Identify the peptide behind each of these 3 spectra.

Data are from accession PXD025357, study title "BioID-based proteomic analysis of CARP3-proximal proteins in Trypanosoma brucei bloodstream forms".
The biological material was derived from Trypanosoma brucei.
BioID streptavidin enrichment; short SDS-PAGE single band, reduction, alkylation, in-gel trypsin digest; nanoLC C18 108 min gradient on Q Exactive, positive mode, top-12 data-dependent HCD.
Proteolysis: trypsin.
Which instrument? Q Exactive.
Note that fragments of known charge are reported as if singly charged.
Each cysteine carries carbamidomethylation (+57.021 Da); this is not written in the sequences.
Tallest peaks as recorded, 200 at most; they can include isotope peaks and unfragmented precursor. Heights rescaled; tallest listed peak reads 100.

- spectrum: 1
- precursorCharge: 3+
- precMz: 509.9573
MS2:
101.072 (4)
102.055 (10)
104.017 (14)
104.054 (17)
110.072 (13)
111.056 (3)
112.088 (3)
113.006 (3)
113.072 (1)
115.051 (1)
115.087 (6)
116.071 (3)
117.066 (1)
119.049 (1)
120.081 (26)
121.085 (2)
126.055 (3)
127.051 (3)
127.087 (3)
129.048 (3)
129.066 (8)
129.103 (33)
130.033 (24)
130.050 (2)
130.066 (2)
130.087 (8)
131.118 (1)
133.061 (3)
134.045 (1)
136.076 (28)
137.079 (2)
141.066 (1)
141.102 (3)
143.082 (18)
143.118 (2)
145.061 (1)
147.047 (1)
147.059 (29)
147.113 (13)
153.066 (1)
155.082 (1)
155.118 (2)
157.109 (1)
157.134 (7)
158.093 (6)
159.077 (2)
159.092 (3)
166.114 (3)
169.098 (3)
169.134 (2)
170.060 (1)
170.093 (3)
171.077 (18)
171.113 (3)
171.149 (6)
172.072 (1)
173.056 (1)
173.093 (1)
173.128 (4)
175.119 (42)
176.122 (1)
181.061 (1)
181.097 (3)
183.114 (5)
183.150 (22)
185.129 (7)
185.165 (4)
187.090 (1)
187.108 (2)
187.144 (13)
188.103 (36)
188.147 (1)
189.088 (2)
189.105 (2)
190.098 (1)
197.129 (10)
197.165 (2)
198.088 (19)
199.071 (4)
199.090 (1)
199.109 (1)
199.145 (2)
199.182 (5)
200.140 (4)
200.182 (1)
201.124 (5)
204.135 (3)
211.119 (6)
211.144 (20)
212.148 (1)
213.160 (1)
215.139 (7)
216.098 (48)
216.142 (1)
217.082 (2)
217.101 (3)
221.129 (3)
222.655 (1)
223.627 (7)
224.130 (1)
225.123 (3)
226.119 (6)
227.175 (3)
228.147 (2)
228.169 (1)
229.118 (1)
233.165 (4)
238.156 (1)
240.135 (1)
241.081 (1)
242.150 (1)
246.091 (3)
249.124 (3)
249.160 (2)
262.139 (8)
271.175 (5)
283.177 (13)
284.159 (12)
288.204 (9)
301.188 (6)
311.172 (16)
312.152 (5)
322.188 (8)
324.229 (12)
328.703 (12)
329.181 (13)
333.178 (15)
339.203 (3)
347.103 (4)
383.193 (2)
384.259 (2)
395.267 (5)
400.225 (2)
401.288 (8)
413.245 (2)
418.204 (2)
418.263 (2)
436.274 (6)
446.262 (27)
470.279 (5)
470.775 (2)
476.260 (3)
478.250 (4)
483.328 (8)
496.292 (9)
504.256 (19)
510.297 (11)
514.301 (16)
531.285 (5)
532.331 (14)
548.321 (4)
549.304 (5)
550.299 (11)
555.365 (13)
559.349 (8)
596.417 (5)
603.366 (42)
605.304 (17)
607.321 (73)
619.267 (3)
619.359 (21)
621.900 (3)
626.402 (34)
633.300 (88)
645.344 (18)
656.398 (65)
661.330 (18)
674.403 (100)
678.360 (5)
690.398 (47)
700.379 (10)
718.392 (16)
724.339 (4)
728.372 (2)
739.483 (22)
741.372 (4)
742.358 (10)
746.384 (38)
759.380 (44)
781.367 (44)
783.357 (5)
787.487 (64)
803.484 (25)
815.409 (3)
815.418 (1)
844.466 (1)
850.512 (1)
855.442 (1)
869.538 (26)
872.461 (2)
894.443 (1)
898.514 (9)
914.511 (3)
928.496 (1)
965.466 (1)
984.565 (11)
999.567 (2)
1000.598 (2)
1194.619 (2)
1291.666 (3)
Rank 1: KGGLGTMNIPILADK (0.99)
Chemical formula: C67H118N18O20S | Monoisotopic mass: 1526.8490 Da
Peak annotations:
| m/z | ion |
|---|---|
| 147.113 | y1+ |
| 262.139 | y2+ |
| 333.178 | y3+ |
| 446.262 | y4+ |
| 559.349 | y5+ |
| 656.398 | y6+ |
| 328.703 | y6++ |
| 700.379 | y14++ |
| 413.245 | b5+ |
| 514.301 | b6+ |
| 645.344 | b7+ |
| 759.380 | b8+ |
| 872.461 | b9+ |
| 129.103 | y1-H2O+ |
| 130.087 | y1-NH3+ |
| 271.175 | y5-H2O++ |
| 549.304 | y10-H2O++ |
| 169.098 | b2-NH3+ |
| 226.119 | b3-NH3+ |
| 113.072 | b3-H2O++ |
| 339.203 | b4-NH3+ |
| 496.292 | b6-H2O+ |
| 741.372 | b8-H2O+ |
| 742.358 | b8-NH3+ |
| 855.442 | b9-NH3+ |
| 476.260 | b10-H2O++ |
| 104.054 | imm. M |

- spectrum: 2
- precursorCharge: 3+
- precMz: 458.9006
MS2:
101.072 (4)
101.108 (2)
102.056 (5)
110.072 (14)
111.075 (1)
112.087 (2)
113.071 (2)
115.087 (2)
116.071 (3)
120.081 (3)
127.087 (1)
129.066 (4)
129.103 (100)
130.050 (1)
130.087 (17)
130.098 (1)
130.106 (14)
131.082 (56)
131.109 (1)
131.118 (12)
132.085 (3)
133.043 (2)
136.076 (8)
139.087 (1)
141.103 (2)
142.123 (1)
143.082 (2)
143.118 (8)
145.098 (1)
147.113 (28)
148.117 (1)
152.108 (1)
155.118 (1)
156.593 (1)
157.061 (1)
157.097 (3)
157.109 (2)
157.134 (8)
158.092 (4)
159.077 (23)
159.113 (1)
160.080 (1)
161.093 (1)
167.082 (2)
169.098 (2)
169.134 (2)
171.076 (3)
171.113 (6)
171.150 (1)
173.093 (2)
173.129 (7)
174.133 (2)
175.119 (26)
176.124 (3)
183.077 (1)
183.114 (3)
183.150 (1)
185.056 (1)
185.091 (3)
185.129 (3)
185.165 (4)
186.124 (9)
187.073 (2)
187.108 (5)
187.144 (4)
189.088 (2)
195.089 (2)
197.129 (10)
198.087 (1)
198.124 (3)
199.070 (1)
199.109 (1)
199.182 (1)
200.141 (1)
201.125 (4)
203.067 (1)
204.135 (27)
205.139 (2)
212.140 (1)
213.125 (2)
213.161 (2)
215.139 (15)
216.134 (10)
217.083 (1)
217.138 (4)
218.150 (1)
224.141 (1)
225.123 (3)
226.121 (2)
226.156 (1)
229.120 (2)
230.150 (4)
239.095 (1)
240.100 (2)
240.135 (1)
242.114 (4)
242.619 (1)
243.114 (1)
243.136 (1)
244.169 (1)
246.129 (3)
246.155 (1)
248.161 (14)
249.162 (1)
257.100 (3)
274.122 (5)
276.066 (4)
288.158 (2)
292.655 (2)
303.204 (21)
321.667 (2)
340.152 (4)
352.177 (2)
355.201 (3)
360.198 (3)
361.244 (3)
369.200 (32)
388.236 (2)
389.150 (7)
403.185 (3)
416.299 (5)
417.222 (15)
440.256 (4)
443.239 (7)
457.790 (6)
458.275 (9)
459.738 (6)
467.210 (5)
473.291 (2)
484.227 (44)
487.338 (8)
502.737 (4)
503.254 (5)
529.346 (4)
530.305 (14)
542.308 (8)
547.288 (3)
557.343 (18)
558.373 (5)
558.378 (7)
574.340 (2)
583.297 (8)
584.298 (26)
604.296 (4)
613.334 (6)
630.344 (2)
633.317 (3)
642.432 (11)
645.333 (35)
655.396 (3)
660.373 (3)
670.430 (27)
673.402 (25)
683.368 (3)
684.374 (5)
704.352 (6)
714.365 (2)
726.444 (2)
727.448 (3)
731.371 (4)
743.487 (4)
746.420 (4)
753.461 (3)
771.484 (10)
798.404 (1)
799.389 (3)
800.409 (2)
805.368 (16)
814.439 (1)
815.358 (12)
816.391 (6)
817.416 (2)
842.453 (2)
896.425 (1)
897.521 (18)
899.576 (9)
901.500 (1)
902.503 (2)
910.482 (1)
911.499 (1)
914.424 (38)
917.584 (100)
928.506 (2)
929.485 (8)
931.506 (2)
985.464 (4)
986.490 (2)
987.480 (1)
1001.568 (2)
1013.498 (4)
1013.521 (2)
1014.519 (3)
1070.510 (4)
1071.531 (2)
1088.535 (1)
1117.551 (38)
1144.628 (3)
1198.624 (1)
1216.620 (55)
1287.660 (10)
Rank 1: SAVIREDGEDVGK (0.99)
Chemical formula: C56H95N17O23 | Monoisotopic mass: 1373.6787 Da
Peak annotations:
| m/z | ion |
|---|---|
| 147.113 | y1+ |
| 204.135 | y2+ |
| 303.204 | y3+ |
| 152.108 | y3++ |
| 604.296 | y6+ |
| 502.737 | y9++ |
| 1117.551 | y10+ |
| 1216.620 | y11+ |
| 1287.660 | y12+ |
| 159.077 | b2+ |
| 129.103 | y1-H2O+ |
| 130.087 | y1-NH3+ |
| 186.124 | y2-H2O+ |
| 187.108 | y2-NH3+ |
| 240.135 | b3-H2O+ |
| 131.082 | a2+ |
| 230.150 | a3+ |
| 101.108 | imm. K |
| 102.056 | imm. E |
| 112.087 | imm. R-NH3 |
| 132.085 | a2+ 13C |
| 148.117 | y1+ 13C |
| 160.080 | b2+ 13C |
| 205.139 | y2+ 13C |

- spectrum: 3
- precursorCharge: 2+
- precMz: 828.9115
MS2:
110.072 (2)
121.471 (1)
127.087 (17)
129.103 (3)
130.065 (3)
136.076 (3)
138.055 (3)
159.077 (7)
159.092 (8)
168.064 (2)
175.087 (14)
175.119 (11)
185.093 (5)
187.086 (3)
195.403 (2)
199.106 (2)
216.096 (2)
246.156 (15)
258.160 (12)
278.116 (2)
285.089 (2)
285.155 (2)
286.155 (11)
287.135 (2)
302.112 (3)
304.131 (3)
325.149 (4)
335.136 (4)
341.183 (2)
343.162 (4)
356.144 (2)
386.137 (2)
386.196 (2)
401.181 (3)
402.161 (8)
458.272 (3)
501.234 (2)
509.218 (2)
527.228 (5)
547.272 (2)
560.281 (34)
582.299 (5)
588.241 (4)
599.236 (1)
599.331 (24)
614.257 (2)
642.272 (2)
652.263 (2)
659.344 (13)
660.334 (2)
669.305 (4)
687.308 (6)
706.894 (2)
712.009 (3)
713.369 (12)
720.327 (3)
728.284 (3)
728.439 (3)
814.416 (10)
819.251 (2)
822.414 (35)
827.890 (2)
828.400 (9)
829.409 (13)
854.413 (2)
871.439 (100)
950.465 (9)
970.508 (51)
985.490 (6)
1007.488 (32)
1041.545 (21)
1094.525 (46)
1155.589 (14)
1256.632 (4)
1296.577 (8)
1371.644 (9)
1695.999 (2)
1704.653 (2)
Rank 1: VWDTNAVGTNPQQAR (0.99)
Chemical formula: C70H109N23O24 | Monoisotopic mass: 1655.8016 Da
Peak annotations:
| m/z | ion |
|---|---|
| 175.119 | y1+ |
| 246.156 | y2+ |
| 599.331 | y5+ |
| 713.369 | y6+ |
| 814.416 | y7+ |
| 871.439 | y8+ |
| 970.508 | y9+ |
| 1041.545 | y10+ |
| 1155.589 | y11+ |
| 1256.632 | y12+ |
| 286.155 | b2+ |
| 401.181 | b3+ |
| 687.308 | b6+ |
| 582.299 | y5-NH3+ |
| 854.413 | y8-NH3+ |
| 669.305 | b6-H2O+ |
| 258.160 | a2+ |
| 159.077 | int GT |
| 216.096 | int TN |
| 285.155 | int NAV |
| 287.135 | int TNA |
| 302.112 | int WD |
| 402.161 | int DTNA |
| 159.092 | imm. W |